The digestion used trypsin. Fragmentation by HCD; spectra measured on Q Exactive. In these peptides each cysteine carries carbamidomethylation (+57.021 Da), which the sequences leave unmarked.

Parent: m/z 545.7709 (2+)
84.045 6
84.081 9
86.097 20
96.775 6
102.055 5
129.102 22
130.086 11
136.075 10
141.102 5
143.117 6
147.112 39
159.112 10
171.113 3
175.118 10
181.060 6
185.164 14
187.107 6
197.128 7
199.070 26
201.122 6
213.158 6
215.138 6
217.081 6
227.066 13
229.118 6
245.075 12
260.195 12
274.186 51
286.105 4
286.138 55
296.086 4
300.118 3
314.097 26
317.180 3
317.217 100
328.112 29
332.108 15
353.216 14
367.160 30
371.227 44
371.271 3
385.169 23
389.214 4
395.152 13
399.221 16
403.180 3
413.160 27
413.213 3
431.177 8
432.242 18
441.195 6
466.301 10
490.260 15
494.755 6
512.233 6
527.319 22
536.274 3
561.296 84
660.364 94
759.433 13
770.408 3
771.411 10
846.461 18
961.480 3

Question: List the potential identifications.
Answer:
1. EDSVVATDVR (99%)

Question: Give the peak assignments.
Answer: y1 175.118, y2 274.186, y3 389.214, y4 490.260, y5 561.296, y6 660.364, y7 759.433, y8 846.461, y9 961.480, b2 245.075, b3 332.108, b4 431.177, b2-H2O 227.066, b3-H2O 314.097, b4-H2O 413.160, b5-H2O 512.233, a1 102.055, a2 217.081, a4 403.180, internal VVAT 371.227, imm. E-H2O 84.045

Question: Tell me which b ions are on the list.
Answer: b2, b3 and b4.

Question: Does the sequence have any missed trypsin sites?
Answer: Zero.